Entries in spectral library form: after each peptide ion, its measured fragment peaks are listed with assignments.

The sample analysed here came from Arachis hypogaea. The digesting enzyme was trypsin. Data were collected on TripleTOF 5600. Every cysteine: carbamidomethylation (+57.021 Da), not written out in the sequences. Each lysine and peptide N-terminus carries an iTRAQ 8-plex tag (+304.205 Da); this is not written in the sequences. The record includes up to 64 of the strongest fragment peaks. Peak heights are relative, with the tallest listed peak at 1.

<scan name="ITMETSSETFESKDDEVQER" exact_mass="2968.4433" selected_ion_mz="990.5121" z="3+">
<mass_to_charge>418.3017 201.1842 418.2850 660.3417 775.3492 2552.1262 660.3200 531.2916 890.3707 2665.1648 175.1177 219.1935 305.2119 775.3801 145.1049 203.1840 147.1103 539.3216 880.4784 2090.0015 650.3841 519.3390 775.3274 2191.0095 221.1977 1333.1398 205.1939 390.3012 141.0993 501.3293 1403.1713 143.1100 779.4343 475.3190 432.2141 705.3724 1376.1677 1333.1169 1333.6654 873.3613 143.0996 149.1197 967.5012 304.2251 1413.1720 1410.7001 1324.6400 643.3049 397.1830 1320.5994 205.1015 890.4141 163.1088 949.5034 1160.5278 1412.6458 1267.5742 1381.5957 261.0916 213.0942 138.0558 304.1639 1156.0822 1226.0676</mass_to_charge>
<I>1.00 1.00 0.98 0.62 0.59 0.58 0.57 0.54 0.52 0.50 0.48 0.48 0.45 0.45 0.40 0.40 0.39 0.34 0.34 0.34 0.32 0.31 0.30 0.27 0.27 0.27 0.25 0.25 0.25 0.25 0.24 0.23 0.22 0.22 0.22 0.22 0.22 0.21 0.19 0.19 0.18 0.18 0.18 0.17 0.17 0.17 0.17 0.17 0.17 0.16 0.16 0.16 0.16 0.16 0.16 0.16 0.16 0.15 0.15 0.15 0.15 0.15 0.15 0.15</I>
<ann>"b1" "" "" "y5" "y6" "y19" "" "y4" "y7" "" "y1" "" "whole tag" "" "" "" "" "" "b5" "y15" "b3" "b2" "" "y16" "" "" "" "a1" "" "b2-H2O" "" "" "b4" "" "y3" "y9^2+" "" "" "b18^2+" "y7-NH3" "" "" "b6" "" "" "" "b18-H2O^2+" "y5-NH3" "" "" "" "" "" "b6-H2O" "y17^2+" "" "y19-H2O^2+" "" "internal ME" "" "" "y2" "" "y18^2+"</ann>
</scan>
Match probability: 99%

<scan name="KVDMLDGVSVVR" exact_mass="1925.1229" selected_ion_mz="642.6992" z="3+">
<mass_to_charge>1926.1079 616.3694 201.1843 175.1211 616.3909 219.1944 951.6103 975.5299 1621.9047 737.5031 145.1043 205.1938 143.1017 305.2121 1090.5693 203.1874 647.3984 975.5604 1082.6423 259.0921 1367.7700 1239.7158 476.2908 882.5022 147.1087 157.1001 732.4083 891.5251 976.5098 811.4741 451.3160 257.1614 736.5233 1535.8699 1090.5251 460.2901 731.3869 163.1138 1189.6171 110.0720 731.4111 136.0763 221.1939 1317.7046 808.5772 655.8718 161.1099 141.0943 255.0908 655.8916 1189.6393 835.5842 1765.9915 1195.7203 159.1054 733.4232 845.4879 975.4954 158.0911 844.5005 519.3299 1553.8527 304.2343 244.1318</mass_to_charge>
<I>1.00 1.00 0.68 0.62 0.43 0.43 0.42 0.39 0.34 0.31 0.29 0.29 0.27 0.23 0.21 0.21 0.19 0.18 0.18 0.18 0.18 0.16 0.16 0.16 0.16 0.16 0.16 0.15 0.15 0.15 0.15 0.14 0.14 0.14 0.14 0.14 0.13 0.13 0.13 0.13 0.13 0.12 0.12 0.12 0.12 0.12 0.12 0.12 0.11 0.11 0.11 0.11 0.11 0.10 0.10 0.10 0.10 0.09 0.09 0.09 0.09 0.09 0.08 0.08</I>
<ann>"" "y6" "" "y1" "" "" "b3" "y9" "" "b1" "" "" "" "whole tag" "y10" "" "" "" "b4" "" "b7" "" "" "" "" "" "" "" "" "" "" "y2-NH3" "" "b9-H2O" "" "y4" "" "" "y11" "" "y7" "" "" "" "a2" "" "" "" "" "b6^2+" "" "" "" "b5" "" "" "" "" "y1-NH3" "y8" "" "b9" "" "internal GVS"</ann>
</scan>
Match probability: 99%

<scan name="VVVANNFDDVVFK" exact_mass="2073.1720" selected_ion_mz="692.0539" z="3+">
<mass_to_charge>404.2801 503.3467 598.3848 602.4167 451.3167 697.4512 201.1837 901.5382 673.4489 787.4929 219.1942 305.2137 1278.6646 145.1067 376.2860 143.1027 203.1848 187.1083 1278.6959 378.1328 141.0972 574.4185 697.4858 1278.6345 205.1927 147.1096 380.2026 221.1961 475.3457 229.0937 1048.6085 673.4769 215.1225 223.2017 283.1059 403.2734 1026.5739 234.1258 603.4377 502.3454 233.1335 330.1330 186.0893 1026.5483 1261.6367 589.1922 787.5233 901.5035 212.0676 129.1021 259.0939 304.2307 786.5107 660.2245 1261.6456 262.1198 149.1178 474.1638 199.1466 300.1306 504.3726 263.1061 385.1521 1163.6245</mass_to_charge>
<I>1.00 0.85 0.74 0.65 0.44 0.37 0.27 0.26 0.24 0.23 0.20 0.19 0.15 0.15 0.13 0.13 0.09 0.09 0.08 0.08 0.08 0.07 0.07 0.07 0.06 0.06 0.06 0.06 0.06 0.06 0.06 0.06 0.06 0.05 0.05 0.05 0.05 0.05 0.04 0.04 0.04 0.04 0.04 0.04 0.04 0.04 0.04 0.04 0.04 0.04 0.03 0.03 0.03 0.03 0.03 0.03 0.03 0.03 0.03 0.03 0.03 0.03 0.03 0.03</I>
<ann>"b1" "b2" "y2" "b3" "y1" "y3" "" "b6" "b4" "b5" "" "whole tag" "b9" "" "a1" "" "" "" "" "" "" "a3" "" "" "" "" "" "" "a2" "internal NN" "b7" "" "" "" "" "" "y6" "" "" "" "" "" "" "" "b9-NH3" "" "" "" "" "" "" "" "" "" "" "internal NF" "" "" "" "internal ANN" "" "" "" "b8"</ann>
</scan>
Match probability: 99%

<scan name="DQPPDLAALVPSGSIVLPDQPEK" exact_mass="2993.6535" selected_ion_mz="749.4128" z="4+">
<mass_to_charge>548.2913 677.3966 857.4030 420.2395 1112.5769 857.4326 201.1860 677.4189 451.3104 311.1352 1041.5502 424.2202 1017.5323 541.2996 329.1452 310.1441 219.1959 970.5089 451.3294 442.2266 259.0949 1041.5380 1041.5636 970.5151 136.0818 414.2399 857.4263 513.3119 520.3094 341.1502 159.0950 1112.6150 890.4515 185.0963 549.3116 562.3463 242.1202 556.7971 1018.5098 1427.6980 1112.5234 1014.5050 654.3915 213.0921 548.3740 857.4701 145.1045 224.1074 1324.7253 423.2242 580.3562 513.2926 523.2762 1225.6241 396.2336 305.2168 565.3083 327.1671 523.3012 788.4588 406.2077 494.2504 971.4954 1131.6052</mass_to_charge>
<I>1.00 0.56 0.48 0.43 0.41 0.38 0.37 0.35 0.33 0.32 0.32 0.30 0.28 0.27 0.26 0.25 0.23 0.23 0.22 0.22 0.20 0.19 0.18 0.18 0.17 0.17 0.16 0.16 0.15 0.15 0.15 0.15 0.14 0.14 0.14 0.13 0.13 0.13 0.13 0.13 0.12 0.12 0.12 0.12 0.12 0.12 0.12 0.12 0.12 0.11 0.11 0.11 0.11 0.11 0.11 0.10 0.10 0.10 0.10 0.10 0.10 0.10 0.09 0.09</I>
<ann>"b2" "" "" "b1" "b8" "b5" "" "y3" "y1" "" "b7" "" "y6" "" "internal PSGS" "" "" "" "" "internal PSGSI" "" "" "" "b6" "" "" "" "" "a2" "" "" "y7-H2O" "" "" "" "y2-H2O" "" "" "" "" "" "" "" "" "" "" "" "" "b10" "" "y2" "" "" "" "" "" "" "" "" "y4-NH3" "" "" "" ""</ann>
</scan>
Match probability: 99%